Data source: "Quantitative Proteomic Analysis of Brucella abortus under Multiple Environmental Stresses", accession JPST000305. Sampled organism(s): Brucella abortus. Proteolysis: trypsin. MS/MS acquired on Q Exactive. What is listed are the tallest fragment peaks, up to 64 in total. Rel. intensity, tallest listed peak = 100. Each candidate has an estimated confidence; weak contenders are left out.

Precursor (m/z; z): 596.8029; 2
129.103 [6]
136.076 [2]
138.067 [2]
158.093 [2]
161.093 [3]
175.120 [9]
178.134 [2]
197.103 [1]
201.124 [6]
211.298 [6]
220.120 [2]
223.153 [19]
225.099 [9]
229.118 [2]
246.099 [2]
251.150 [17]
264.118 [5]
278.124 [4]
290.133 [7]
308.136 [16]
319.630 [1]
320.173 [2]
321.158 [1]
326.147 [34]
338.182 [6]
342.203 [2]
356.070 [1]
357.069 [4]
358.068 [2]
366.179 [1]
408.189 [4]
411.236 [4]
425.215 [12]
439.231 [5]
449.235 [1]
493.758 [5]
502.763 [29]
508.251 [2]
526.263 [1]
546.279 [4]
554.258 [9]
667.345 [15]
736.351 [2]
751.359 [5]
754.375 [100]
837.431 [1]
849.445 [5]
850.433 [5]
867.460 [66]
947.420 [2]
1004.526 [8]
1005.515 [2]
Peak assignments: {"175.120": "y1", "338.182": "y2", "425.215": "y3", "554.258": "y4", "667.345": "y5", "754.375": "y6", "867.460": "y7", "1004.526": "y8", "502.763": "y8^2+", "546.279": "y9^2+", "326.147": "b3", "439.231": "b4", "526.263": "b5", "158.093": "y1-NH3", "320.173": "y2-H2O", "321.158": "y2-NH3", "408.189": "y3-NH3", "849.445": "y7-H2O", "850.433": "y7-NH3", "493.758": "y8-H2O^2+", "308.136": "b3-H2O", "508.251": "b5-H2O", "161.093": "a2", "411.236": "a4", "197.103": "internal-SH-CO", "201.124": "internal-LS", "225.099": "internal-SH", "251.150": "internal-HL", "136.076": "immonium Y"}
Peptide candidates:
1. TSHLSIESYR	firm, 99%
Modifications: none; Share of listed intensity explained: 83%; Bond coverage: 9 of 9; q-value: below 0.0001; Protein: Hydrolase, haloacid dehalogenase-like family (BruAb1_0873, Q57DP5); Position in protein: 195-204; Observed mass: 1191.591 Da